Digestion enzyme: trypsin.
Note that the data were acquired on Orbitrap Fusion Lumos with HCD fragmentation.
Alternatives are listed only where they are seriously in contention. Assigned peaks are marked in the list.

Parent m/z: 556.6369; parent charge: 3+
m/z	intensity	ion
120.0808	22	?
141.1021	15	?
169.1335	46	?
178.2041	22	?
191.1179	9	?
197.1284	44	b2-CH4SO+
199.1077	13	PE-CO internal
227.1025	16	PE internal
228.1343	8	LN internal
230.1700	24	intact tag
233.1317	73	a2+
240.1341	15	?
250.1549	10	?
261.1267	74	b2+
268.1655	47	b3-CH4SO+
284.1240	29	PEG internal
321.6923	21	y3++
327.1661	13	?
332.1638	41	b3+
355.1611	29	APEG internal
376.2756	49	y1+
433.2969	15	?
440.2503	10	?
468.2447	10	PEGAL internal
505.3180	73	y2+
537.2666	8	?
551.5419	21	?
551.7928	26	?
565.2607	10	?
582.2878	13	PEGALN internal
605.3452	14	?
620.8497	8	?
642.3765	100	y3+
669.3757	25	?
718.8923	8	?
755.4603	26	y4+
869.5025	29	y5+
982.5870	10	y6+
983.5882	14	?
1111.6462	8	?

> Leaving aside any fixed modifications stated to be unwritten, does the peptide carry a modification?
Yes, as follows: oxidation on M1 and a TMT 6/10/11-plex tag on K13.

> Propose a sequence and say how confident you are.
M[Oxidation]LAPEGALNIHEK[TMT6plex]
Confidence: 0.99